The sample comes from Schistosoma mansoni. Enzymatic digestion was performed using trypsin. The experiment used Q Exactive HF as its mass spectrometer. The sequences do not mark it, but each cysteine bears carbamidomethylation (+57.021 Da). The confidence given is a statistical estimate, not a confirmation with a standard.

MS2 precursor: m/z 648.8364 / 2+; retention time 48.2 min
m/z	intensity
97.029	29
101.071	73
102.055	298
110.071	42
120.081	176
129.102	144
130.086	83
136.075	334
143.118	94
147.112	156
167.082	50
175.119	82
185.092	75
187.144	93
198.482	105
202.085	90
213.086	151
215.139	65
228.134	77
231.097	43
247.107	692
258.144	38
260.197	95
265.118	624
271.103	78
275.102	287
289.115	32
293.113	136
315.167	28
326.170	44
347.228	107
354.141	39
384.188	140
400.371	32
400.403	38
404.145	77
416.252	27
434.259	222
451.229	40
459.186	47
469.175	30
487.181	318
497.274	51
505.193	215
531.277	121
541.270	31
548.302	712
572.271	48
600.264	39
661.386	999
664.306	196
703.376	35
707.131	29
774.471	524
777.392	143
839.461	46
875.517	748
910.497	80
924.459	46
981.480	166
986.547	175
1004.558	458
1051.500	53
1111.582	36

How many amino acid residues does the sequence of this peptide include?
Its length is 11 residues.

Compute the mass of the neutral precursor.
1295.658 Da, obtained as 2 × (m/z − 1.00728).

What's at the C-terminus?
K, lysine.

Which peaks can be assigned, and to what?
{"y1": 147.112, "y2": 260.197, "y3": 347.228, "y4": 434.259, "y5": 548.302, "y6": 661.386, "y7": 774.471, "y8": 875.517, "y9": 1004.558, "b2": 293.113, "y1-H2O": 129.102, "y1-NH3": 130.086, "y4-H2O": 416.252, "y5-NH3": 531.277, "y9-H2O": 986.547, "b2-H2O": 275.102, "b3-H2O": 404.145, "b4-H2O": 505.193, "a1": 102.055, "a2": 265.118, "TL-CO internal": 187.144, "ET-H2O internal": 213.086, "TL internal": 215.139, "IN internal": 228.134, "ET internal": 231.097, "NSS-H2O internal": 271.103, "NSS internal": 289.115, "INS internal": 315.167, "immonium Y": 136.075}

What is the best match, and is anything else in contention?
EYETLINSSIK
Confidence in the match: 99%

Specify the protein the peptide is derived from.
E2 ubiquitin-conjugating enzyme (G4LXI7), residues 11 to 21.

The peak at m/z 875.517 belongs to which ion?
The peak at m/z 875.517 comes from y8, that is, the last 8 residues (TLINSSIK), charge 1+.

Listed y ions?
y1, y2, y3, y4, y5, y6, y7, y8 and y9.